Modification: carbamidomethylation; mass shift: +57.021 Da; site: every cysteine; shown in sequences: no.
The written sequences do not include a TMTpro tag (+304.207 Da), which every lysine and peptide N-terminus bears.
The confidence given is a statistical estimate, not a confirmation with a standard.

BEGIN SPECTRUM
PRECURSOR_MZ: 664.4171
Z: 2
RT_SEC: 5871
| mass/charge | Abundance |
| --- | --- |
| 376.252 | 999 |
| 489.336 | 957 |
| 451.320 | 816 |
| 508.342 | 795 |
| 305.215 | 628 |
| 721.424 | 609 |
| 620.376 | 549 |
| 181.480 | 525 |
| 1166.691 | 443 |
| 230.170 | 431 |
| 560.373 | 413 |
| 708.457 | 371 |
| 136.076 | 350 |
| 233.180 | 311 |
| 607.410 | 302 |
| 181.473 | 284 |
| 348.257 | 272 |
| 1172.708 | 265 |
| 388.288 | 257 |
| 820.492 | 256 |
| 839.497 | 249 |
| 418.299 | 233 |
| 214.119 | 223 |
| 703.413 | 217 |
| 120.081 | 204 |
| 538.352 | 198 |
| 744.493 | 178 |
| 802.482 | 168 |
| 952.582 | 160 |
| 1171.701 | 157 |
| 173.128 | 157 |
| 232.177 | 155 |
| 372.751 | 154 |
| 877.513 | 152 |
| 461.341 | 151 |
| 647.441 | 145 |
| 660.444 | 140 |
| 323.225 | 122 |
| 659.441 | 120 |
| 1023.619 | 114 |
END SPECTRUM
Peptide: ALMTVGK (firm, 99%)
PTMs: only the fixed ones | Monoisotopic mass: 1326.8190 Da | Share of listed intensity explained: 58% | Cleavages seen: 6 of 6 | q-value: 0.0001 | Measured neutral mass: 1326.820 Da
Ion assignments:
  305.215 tag ion
  348.257 a1
  376.252 b1
  451.320 y1
  461.341 a2
  489.336 b2
  508.342 y2
  607.410 y3
  620.376 b3
  703.413 b4-H2O
  708.457 y4
  721.424 b4
  802.482 b5-H2O
  820.492 b5
  839.497 y5
  877.513 b6
  952.582 y6

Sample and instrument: The study's record names Homo sapiens and Mus musculus. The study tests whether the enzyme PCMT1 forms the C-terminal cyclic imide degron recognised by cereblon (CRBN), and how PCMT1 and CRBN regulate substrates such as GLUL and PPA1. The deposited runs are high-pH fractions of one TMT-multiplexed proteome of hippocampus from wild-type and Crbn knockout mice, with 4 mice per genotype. The proteins had been digested by trypsin. Tandem mass spectra were obtained on Orbitrap Eclipse by means of HCD fragmentation.